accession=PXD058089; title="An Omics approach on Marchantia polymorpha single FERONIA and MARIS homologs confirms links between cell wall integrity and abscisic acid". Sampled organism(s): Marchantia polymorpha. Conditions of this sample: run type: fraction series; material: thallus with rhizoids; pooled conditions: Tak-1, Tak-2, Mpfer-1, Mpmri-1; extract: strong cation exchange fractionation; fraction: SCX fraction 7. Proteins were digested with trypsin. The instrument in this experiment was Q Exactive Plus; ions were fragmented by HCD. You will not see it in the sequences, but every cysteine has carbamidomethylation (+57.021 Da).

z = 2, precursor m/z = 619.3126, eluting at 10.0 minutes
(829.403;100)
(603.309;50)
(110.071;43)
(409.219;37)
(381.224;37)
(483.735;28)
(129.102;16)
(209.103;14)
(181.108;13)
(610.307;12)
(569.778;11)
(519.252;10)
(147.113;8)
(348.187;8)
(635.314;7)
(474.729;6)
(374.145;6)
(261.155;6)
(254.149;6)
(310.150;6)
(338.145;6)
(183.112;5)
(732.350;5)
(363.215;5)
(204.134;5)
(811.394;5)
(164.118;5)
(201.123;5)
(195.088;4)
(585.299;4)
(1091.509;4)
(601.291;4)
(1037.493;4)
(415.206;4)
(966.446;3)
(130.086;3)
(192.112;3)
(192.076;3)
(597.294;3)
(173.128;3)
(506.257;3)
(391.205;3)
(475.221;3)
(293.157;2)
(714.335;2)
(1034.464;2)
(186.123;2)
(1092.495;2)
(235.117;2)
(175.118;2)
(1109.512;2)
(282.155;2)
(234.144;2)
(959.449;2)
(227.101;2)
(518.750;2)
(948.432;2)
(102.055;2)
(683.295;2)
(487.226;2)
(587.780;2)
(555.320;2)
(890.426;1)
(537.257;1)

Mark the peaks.
* 147.113 = y1 +K
* 204.134 = y2 +G
* 261.155 = y3 +G
* 348.187 = y4 +S
* 506.257 = y6 +GT
* 603.309 = y7 +P
* 732.350 = y8 +E
* 829.403 = y9 +P
* 415.206 = y9 2+
* 483.735 = y10 2+ +H
* 1037.493 = y11 +A
* 519.252 = y11 2+
* 569.778 = y12 2+ +T
* 201.123 = b2 +VT
* 409.219 = b4 +AH
* 635.314 = b6 +PE
* 1091.509 = b12
* 129.102 = y1-H2O
* 130.086 = y1-NH3
* 186.123 = y2-H2O
* 585.299 = y7-H2O
* 714.335 = y8-H2O
* 811.394 = y9-H2O
* 474.729 = y10-H2O 2+
* 475.221 = y10-NH3 2+
* 183.112 = b2-H2O
* 254.149 = b3-H2O
* 391.205 = b4-H2O
* 959.449 = b10-H2O
* 537.257 = b12-H2O 2+
* 173.128 = a2
* 381.224 = a4
* 610.307 = prec-H2O 2+
* 181.108 = internal-AH-CO
* 209.103 = internal-AH
* 227.101 = internal-PE
* 235.117 = internal-HP
* 310.150 = internal-TAH
* 102.055 = immonium E
* 110.071 = immonium H

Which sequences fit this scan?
{"VTAHPEPGTSGGK": "near certain"}

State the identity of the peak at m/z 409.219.
At m/z 409.219: b4, corresponding to the first 4 residues (VTAH), charge 1+.

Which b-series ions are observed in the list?
b2, b4, b6 and b12.

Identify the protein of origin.
SM/Sec1-family protein (AXG93_3960s1440, A0A176VIM0), residues 401 to 413; number of other genes with the same peptide: 1.

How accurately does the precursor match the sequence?
Computed m/z 619.3122, giving +0.6 ppm error.